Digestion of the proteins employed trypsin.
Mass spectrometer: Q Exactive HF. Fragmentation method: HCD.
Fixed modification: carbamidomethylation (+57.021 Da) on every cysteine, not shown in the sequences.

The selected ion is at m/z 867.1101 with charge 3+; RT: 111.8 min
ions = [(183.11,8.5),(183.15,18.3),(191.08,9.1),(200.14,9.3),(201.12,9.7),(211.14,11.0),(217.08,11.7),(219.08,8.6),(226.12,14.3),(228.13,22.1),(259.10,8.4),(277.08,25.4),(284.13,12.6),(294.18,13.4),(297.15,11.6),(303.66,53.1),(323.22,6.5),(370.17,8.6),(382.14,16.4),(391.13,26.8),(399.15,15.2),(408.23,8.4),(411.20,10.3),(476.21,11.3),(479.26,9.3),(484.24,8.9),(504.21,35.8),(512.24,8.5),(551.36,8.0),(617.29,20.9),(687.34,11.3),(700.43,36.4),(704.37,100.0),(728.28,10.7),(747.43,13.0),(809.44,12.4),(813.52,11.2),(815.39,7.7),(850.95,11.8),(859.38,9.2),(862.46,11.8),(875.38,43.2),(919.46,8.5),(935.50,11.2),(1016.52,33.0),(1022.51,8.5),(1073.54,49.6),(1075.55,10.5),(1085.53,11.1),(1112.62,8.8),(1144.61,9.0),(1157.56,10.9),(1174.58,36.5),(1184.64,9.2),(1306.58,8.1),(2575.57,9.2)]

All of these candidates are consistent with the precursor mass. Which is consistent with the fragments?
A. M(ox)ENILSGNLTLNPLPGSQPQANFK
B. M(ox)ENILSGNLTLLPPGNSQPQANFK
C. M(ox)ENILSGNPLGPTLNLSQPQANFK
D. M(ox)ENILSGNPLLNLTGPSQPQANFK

Choice D (M(ox)ENILSGNPLLNLTGPSQPQANFK). Count of matched b and y ions: 11 for A, 10 for B, 11 for C and 14 for D.

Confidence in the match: 99%
Labelled peaks: 183.11 [LS-H2O internal]; 183.15 [PL-CO internal]; 200.14 [NI-CO internal]; 201.12 [LS internal]; 211.14 [PL internal]; 226.12 [QP internal]; 228.13 [NI internal]; 259.10 [SGN internal]; 277.08 [b2]; 294.18 [y2]; 297.15 [PQA internal]; 370.17 [GPSQ internal]; 391.13 [b3]; 408.23 [y3]; 411.20 [PQAN internal]; 476.21 [a4]; 479.26 [y4]; 504.21 [b4]; 617.29 [b5]; 687.34 [y6-NH3]; 704.37 [y6]; 815.39 [y7-NH3]; 875.38 [b8]; 919.46 [y8]; 1016.52 [y9]; 1073.54 [y10]; 1085.53 [b10]; 1157.56 [y11-NH3]; 1174.58 [y11]